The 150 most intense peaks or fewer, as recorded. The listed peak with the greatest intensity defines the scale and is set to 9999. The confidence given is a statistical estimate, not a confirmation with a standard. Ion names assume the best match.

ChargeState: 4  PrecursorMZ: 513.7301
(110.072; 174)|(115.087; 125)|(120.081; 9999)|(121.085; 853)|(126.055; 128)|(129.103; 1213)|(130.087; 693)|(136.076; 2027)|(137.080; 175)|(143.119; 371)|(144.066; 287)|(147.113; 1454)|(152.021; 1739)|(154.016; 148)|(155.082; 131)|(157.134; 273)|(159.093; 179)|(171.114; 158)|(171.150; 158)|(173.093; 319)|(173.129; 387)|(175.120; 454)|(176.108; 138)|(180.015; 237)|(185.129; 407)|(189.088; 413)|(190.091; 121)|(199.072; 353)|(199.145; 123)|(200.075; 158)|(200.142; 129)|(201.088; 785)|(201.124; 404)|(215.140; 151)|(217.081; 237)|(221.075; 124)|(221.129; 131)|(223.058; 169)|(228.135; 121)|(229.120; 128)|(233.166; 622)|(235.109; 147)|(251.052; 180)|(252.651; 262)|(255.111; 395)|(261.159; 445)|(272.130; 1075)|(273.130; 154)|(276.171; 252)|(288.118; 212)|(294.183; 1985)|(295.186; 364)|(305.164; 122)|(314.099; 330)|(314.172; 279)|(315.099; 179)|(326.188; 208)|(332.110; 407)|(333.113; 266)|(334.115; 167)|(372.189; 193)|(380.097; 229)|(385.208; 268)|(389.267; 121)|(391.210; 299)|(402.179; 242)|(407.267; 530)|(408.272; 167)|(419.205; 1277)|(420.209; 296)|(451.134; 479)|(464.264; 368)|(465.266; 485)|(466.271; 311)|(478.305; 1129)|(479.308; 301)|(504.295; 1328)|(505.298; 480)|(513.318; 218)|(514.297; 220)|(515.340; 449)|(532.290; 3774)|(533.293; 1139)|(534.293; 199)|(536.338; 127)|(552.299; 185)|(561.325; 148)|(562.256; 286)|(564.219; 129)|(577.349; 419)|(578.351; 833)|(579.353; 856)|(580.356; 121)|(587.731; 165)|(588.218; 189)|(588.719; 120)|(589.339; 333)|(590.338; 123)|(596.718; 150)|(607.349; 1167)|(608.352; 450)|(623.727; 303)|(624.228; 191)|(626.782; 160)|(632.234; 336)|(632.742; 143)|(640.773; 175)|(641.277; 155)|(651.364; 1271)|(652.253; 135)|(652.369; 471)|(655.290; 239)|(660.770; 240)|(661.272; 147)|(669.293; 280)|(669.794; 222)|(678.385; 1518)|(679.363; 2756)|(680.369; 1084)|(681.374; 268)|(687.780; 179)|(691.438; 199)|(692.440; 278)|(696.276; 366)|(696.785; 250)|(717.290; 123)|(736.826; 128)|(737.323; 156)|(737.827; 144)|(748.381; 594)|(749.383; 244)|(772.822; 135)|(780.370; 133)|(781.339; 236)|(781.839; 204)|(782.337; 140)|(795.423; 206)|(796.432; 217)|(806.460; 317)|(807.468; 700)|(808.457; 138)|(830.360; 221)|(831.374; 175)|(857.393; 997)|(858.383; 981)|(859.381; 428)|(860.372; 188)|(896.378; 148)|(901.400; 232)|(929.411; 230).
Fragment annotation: none
Rank 1: no confident match
Observed mass: 2050.891 Da

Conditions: Proteolysis: trypsin. Fragmentation method: HCD.